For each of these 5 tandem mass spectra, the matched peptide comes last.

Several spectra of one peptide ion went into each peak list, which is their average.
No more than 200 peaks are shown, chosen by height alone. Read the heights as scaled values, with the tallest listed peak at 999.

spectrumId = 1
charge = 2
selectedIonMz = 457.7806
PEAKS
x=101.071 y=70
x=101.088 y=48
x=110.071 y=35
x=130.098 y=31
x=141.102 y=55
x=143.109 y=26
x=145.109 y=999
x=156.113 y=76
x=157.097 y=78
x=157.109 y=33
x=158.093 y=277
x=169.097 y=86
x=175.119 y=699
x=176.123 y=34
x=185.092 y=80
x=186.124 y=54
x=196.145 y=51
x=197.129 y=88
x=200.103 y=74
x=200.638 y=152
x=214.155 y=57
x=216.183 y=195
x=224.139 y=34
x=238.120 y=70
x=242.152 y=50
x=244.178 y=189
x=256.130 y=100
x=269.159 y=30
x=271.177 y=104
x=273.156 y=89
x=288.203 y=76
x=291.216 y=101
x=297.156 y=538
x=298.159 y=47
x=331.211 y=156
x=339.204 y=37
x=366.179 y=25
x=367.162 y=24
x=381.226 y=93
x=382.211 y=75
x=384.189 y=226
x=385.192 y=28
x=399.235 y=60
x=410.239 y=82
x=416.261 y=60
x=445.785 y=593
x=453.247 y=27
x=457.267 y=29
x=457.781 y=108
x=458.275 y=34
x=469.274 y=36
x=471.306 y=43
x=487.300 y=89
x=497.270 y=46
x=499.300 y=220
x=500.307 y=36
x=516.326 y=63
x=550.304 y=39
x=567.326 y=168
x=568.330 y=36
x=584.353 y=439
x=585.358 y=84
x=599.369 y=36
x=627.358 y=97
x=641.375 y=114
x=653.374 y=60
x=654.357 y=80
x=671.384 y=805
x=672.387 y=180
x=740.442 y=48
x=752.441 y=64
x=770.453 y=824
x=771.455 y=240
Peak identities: 145.109: intact tag, 671.384: y6, 175.119: y1, 297.156: internal PAQ, 584.353: y5, 158.093: y1-NH3, 384.189: internal SPAQ, 499.300: b4, 216.183: a1, 244.178: b1, 672.387: y6 isotope, 567.326: y5-NH3, 331.211: b2, 457.781: p++, 271.177: y2-NH3, 256.130: internal SPA, 627.358: b5, 487.300: y4, 169.097: internal PA, 585.358: y5 isotope, 410.239: internal PAQI, 654.357: y6-NH3, 185.092: internal SP, 157.097: internal SP-CO, 288.203: y2, 200.103: internal AQ, 238.120: internal SPA-H2O, 101.071: immonium Q, 399.235: y3-NH3, 653.374: y6-H2O, 416.261: y3, 214.155: internal QI-CO, 141.102: internal PA-CO, 242.152: internal QI, 740.442: b6, 298.159: internal PAQ isotope, 471.306: a4, 599.369: a5, 500.307: b4 isotope, 568.330: y5-NH3 isotope, 176.123: y1 isotope, 458.275: p++ isotope, 157.109: y1-H2O, 385.192: internal SPAQ isotope
Possible peptides:
* (+144.10)-VSPAQIR (secure)
Monoisotopic mass: 913.5467 Da | Backbone bonds with an ion: 6 of 6

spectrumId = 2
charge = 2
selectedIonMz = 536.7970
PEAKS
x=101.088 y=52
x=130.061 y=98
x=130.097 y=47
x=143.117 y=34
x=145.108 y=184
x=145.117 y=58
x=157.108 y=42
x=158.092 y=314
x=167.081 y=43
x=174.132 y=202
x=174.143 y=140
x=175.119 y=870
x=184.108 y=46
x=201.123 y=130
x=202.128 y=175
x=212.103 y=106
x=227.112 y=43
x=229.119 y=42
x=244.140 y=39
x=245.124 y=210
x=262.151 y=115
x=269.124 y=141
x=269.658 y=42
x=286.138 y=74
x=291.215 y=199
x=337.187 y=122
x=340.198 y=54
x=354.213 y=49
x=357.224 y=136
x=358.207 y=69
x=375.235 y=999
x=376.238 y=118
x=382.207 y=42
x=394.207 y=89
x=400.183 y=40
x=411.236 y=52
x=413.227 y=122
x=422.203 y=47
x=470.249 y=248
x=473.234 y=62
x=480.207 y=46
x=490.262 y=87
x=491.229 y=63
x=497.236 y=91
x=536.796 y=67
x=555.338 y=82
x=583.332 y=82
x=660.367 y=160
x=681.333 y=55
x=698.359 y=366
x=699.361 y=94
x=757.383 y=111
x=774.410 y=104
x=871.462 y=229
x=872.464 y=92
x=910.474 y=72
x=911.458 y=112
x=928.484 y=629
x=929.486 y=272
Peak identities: 375.235: y3, 175.119: y1, 698.359: b6, 158.092: y1-NH3, 470.249: b4, 871.462: y8, 245.124: y2-NH3, 145.108: intact tag, 202.128: b1, 660.367: y6, 269.124: internal PNG, 357.224: y3-H2O, 201.123: internal LS, 413.227: b3, 376.238: y3 isotope, 262.151: y2, 757.383: y7-NH3, 212.103: internal PN, 774.410: y7, 699.361: b6 isotope, 872.464: y8 isotope, 497.236: internal PNGLD, 490.262: y4, 555.338: a5, 583.332: b5, 286.138: internal GLD, 358.207: y3-NH3, 536.796: p++, 473.234: y4-NH3, 681.333: b6-NH3, 184.108: internal PN-CO, 382.207: internal PNGL, 157.108: y1-H2O, 229.119: internal LD, 400.183: internal NGLD, 244.140: y2-H2O
Possible peptides:
* (+144.10)-GPNGLDLSR (secure)
Monoisotopic mass: 1071.5795 Da | Backbone bonds with an ion: 8 of 8

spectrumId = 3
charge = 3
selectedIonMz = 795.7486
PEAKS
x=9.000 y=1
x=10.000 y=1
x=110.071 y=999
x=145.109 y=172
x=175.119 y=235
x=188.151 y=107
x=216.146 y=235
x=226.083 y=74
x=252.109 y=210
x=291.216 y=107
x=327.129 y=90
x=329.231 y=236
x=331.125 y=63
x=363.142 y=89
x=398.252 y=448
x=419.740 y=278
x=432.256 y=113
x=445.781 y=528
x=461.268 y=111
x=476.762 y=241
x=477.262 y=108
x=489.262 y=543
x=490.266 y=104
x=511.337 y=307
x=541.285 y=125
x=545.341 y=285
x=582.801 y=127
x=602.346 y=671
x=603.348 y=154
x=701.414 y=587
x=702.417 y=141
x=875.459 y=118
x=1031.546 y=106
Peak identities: 110.071: immonium H, 602.346: b4, 701.414: b5, 489.262: b3, 545.341: y5, 419.740: b6++, 476.762: b7++, 329.231: b2, 216.146: b1, 175.119: y1, 252.109: internal HN, 145.109: intact tag, 603.348: b4 isotope, 702.417: b5 isotope, 582.801: b9-H2O++, 541.285: b8++, 875.459: y8, 432.256: y4, 461.268: a3, 477.262: b7++ isotope, 188.151: a1, 1031.546: y10, 490.266: b3 isotope, 331.125: internal TND
Possible peptides:
* (+144.10)-AIC(+57.02)IVHNETATGVTNDISAVR (secure)
Monoisotopic mass: 2384.2240 Da | Backbone bonds with an ion: 13 of 20

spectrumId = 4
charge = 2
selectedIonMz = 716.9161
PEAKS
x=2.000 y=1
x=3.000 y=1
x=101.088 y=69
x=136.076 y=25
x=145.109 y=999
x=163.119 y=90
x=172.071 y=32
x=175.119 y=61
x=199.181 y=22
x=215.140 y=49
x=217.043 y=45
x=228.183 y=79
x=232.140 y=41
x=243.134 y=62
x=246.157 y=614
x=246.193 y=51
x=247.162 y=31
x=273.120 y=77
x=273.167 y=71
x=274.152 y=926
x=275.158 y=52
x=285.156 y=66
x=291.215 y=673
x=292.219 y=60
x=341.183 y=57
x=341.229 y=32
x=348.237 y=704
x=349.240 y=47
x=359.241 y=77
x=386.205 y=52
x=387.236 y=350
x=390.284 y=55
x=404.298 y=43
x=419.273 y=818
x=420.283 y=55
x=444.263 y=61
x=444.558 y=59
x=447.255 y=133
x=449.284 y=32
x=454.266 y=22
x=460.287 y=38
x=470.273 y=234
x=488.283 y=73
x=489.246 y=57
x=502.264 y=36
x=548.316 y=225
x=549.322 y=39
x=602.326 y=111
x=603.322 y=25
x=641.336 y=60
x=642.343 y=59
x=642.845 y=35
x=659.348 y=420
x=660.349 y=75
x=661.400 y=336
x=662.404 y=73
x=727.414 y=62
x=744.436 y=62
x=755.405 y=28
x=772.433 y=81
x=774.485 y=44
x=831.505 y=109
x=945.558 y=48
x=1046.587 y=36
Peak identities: 145.109: intact tag, 274.152: b1, 419.273: y3, 348.237: y2, 291.215: y1, 246.157: a1, 659.348: b5, 387.236: b2, 661.400: y5, 470.273: b3-H2O, 548.316: y4, 602.326: b4, 831.505: y7, 772.433: b6, 359.241: a2, 273.120: internal TNG, 660.349: b5 isotope, 488.283: b3, 662.404: y5 isotope, 285.156: internal NGI, 744.436: a6, 243.134: internal LE, 292.219: y1 isotope, 641.336: b5-H2O, 420.283: y3 isotope, 275.158: b1 isotope, 386.205: internal LTNG, 215.140: internal LT, 945.558: y8, 349.240: y2 isotope, 774.485: y6, 549.322: y4 isotope, 460.287: a3, 1046.587: y9, 172.071: internal NG, 247.162: a1 isotope, 755.405: b6-NH3, 603.322: b4 isotope
Possible peptides:
* (+144.10)-ELTNGILEAGK(+144.10) (secure)
Monoisotopic mass: 1431.8177 Da | Backbone bonds with an ion: 10 of 10

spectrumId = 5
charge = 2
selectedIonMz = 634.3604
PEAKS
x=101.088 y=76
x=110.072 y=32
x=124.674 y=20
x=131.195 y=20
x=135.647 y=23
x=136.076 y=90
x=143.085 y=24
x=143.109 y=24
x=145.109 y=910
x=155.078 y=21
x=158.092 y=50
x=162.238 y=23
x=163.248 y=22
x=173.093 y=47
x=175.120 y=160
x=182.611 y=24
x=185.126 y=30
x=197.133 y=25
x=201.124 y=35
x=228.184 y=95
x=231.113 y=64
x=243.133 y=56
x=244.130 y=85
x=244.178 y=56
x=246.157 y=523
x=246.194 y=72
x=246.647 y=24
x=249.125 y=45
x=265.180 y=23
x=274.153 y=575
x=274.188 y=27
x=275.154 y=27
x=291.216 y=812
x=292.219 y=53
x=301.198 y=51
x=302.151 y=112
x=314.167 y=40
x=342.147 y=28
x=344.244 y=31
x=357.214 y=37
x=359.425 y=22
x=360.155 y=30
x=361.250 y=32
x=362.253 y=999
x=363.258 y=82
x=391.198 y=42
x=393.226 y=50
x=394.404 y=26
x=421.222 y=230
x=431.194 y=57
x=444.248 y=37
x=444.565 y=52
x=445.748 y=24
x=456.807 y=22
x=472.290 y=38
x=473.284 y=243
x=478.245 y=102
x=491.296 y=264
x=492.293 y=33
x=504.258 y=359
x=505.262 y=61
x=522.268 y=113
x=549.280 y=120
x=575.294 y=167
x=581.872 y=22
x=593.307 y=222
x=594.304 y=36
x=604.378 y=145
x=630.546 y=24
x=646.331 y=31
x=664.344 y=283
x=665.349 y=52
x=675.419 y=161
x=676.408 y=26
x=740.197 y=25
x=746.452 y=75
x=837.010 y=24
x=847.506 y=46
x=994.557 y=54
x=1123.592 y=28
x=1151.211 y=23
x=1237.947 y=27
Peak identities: 362.253: y2, 145.109: intact tag, 291.216: y1, 274.153: b1, 246.157: a1, 504.258: b3-H2O, 664.344: b5, 491.296: y3, 473.284: y3-H2O, 421.222: b2, 593.307: b4, 575.294: b4-H2O, 675.419: y5, 604.378: y4, 522.268: b3, 244.130: internal TAA, 363.258: y2 isotope, 746.452: y6, 231.113: internal FT-H2O, 505.262: b3-H2O isotope, 243.133: internal IE, 292.219: y1 isotope, 665.349: b5 isotope, 393.226: a2, 173.093: internal TA, 847.506: y7, 249.125: internal FT, 391.198: internal FTAA, 314.167: internal AIE, 357.214: internal TAAI, 594.304: b4 isotope, 492.293: y3 isotope, 646.331: b5-H2O, 344.244: y2-H2O, 185.126: internal AI, 275.154: b1 isotope, 274.188: y1-NH3, 143.085: internal AA
Possible peptides:
* (+144.10)-EFTAAIEAK(+144.10) (secure)
Monoisotopic mass: 1266.7063 Da | Backbone bonds with an ion: 8 of 8

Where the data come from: Organism: Arabidopsis thaliana. The data were collected using HCD fragmentation.